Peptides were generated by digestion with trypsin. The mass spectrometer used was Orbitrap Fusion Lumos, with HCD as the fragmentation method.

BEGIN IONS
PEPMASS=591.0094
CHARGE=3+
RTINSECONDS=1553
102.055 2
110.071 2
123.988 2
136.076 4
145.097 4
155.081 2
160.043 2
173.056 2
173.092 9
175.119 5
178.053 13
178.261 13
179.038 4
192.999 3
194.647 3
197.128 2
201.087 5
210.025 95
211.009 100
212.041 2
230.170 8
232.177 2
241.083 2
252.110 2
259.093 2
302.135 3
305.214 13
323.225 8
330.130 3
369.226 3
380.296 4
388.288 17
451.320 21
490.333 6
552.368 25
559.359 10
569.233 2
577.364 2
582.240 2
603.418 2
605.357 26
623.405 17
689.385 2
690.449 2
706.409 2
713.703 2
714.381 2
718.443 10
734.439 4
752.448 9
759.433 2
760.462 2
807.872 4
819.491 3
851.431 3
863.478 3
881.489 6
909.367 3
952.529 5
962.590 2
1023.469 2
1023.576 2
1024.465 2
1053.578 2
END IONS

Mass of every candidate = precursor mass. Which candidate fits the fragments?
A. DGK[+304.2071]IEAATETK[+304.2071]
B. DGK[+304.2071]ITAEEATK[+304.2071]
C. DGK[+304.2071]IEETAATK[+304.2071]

Candidate B: DGK[+304.2071]ITAEEATK[+304.2071].

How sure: 99%
Peak assignments:
102.055,imm. E
173.056,b2
302.135,TAE internal
305.214,cleaved tag
330.130,AEE internal
451.320,y1
552.368,y2
577.364,a3
603.418,GK[+304.2071]I internal
605.357,b3
623.405,y3
690.449,a4
718.443,b4
734.439,y4-H2O
752.448,y4
819.491,b5
863.478,y5-H2O
881.489,y5
952.529,y6
1053.578,y7